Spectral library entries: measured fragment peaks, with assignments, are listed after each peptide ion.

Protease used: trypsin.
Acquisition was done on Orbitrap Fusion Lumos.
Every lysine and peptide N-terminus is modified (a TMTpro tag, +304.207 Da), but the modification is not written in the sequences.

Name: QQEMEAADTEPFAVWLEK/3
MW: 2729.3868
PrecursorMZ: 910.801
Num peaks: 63
140.3856 5
159.0907 6 Imm-W
174.6006 5
187.3129 5
213.0866 5
217.1325 27 internal PF-28
223.8525 5
226.8107 15
226.8264 60
245.1276 34 internal PF
255.1484 6
270.1089 7
272.1746 10 internal WL-28
286.1527 5 internal VW
300.1692 5 internal WL
305.2131 7 whole tag
316.1644 64 internal PFA
328.1117 6 internal DTE-18
328.8173 4
341.1446 9
345.6894 20
346.1242 5 internal DTE
387.2376 14
411.2091 15
415.2335 18 internal PFAV
427.1963 6
433.2712 20 b1
451.3186 67 y1
475.7303 44
490.9213 4
511.2488 35
546.7677 12
547.2698 13
561.3297 18 b2
562.3472 7 y2-18
580.3607 100 y2
604.7857 7
604.9042 4
645.8004 10
654.8038 16
690.3705 55 b3
693.4445 63 y3
710.3209 8
710.8198 13
758.8440 5
821.4099 35 b4
879.5223 99 y4
922.4641 7 a5
950.4543 56 b5
978.5889 25 y5
1019.9804 6
1021.4907 46 b6
1049.6250 9 y6
1092.5256 29 b7
1156.0770 7
1207.5531 31 b8
1290.5919 5 b9-18
1293.7552 20 y8
1308.6113 9 b9
1409.6439 8 a10
1419.6379 15 b10-18
1437.6437 51 b10
2542.3855 5
How sure: very high, 99%

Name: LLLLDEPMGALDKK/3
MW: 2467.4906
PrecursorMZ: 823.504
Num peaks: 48
226.8214 68
233.1795 8
305.2150 9 whole tag
310.1394 10
345.8778 4
374.7299 5
390.3040 5 a1
393.1764 13
411.1880 5
414.2517 9
418.2968 22 b1
442.3144 6 y2^2
450.1965 7
451.3197 13 y1
468.2084 12
471.1811 5
477.0384 6
486.2200 5
519.3450 8
531.3807 8 b2
535.2894 5
553.2936 10
556.3704 5 y4^2
576.3679 4
577.3107 7
579.8217 4
590.3165 6
599.3237 22
608.3273 14
636.4337 6
637.3012 5
644.4621 12 b3
647.4030 21
704.4224 7
720.4556 7
730.4403 24
734.4426 7 y8^2
748.4510 100
757.5521 7 b4
785.3820 14
872.5782 13 b5
873.4619 5
1001.6093 9 b6
1154.6804 17
1156.0291 6
1197.6499 8
1215.6511 22
1436.7882 5
How sure: very high, 99%

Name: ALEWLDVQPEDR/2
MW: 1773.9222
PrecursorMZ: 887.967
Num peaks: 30
119.5637 7
175.1181 10 y1
211.2145 6
226.8167 100
226.8325 25
237.5180 5
263.0249 5
290.1453 10 y2
321.1220 6
326.8218 6
355.6611 5
376.2507 20 b1
444.7345 6
489.3318 7 b2
516.2403 15 y4
618.3751 18 b3
707.3722 6
743.3694 40 y6
971.4778 9 y8
1032.5642 21 b6
1131.6376 7 b7
1155.9473 7
1157.5516 12 y9
1286.6034 8 y10
1399.6783 10 y11
1581.6166 7
1597.7529 7
1613.7823 35
1614.7902 66
1618.7998 13
How sure: very high, 99%